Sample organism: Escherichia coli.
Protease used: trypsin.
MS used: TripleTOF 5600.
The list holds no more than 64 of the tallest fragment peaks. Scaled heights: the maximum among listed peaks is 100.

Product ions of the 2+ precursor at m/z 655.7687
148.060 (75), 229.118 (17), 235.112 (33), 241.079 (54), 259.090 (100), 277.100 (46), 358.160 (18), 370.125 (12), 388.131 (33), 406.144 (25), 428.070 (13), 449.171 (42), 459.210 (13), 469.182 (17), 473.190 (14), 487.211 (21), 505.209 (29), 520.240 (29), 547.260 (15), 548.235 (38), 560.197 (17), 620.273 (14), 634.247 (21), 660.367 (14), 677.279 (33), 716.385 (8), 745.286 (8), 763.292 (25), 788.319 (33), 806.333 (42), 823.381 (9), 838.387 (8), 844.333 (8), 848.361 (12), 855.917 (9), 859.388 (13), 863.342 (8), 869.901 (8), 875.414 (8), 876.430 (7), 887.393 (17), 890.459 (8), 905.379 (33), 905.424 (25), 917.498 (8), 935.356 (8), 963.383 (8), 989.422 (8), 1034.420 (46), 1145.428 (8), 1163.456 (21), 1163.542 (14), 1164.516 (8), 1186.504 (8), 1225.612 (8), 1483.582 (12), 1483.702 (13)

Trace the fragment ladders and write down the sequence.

For precursor m/z 655.7687 and charge 2+: neutral mass 1309.523 Da.

With water plus a proton (19.018) as the starting point, the y ladder from the C-terminus reads:
y1 148.060: +129.042 = E
y2 277.100: +129.040 = E
y3 406.144: +129.044 = E
y4 505.209: +99.065 = V
y5 634.247: +129.038 = E
y6 763.292: +129.045 = E
MH+ exceeds the last y ion by 547.24, corresponding to an unassigned stretch

Beginning at a proton (1.007), read the b ions from the N-terminus:
b 449.171: +448.164 = an unassigned stretch
b 548.235: +99.064 = V
b 677.279: +129.044 = E
b 806.333: +129.054 = E

Putting the steps together: <448.164>VEEVEEE. This is not a full sequence.

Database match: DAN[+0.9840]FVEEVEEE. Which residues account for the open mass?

DAN[+0.9840]F accounts for the 448.164 gap (calc. 448.159).
Peptide mass: 1309.520 Da (calculated).

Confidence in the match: 90%
Identified fragments: 148.06 is y1, 229.12 is VE internal, 259.09 is y2-H2O, 277.10 is y2, 358.16 is VEE internal, 388.13 is y3-H2O, 406.14 is y3, 449.17 is b4, 487.21 is y4-H2O, 505.21 is y4, 548.24 is b5, 634.25 is y5, 677.28 is b6, 745.29 is y6-H2O, 763.29 is y6, 788.32 is b7-H2O, 806.33 is b7, 844.33 is y7-H2O, 887.39 is b8-H2O, 905.38 is b8, 1034.42 is b9, 1163.46 is b10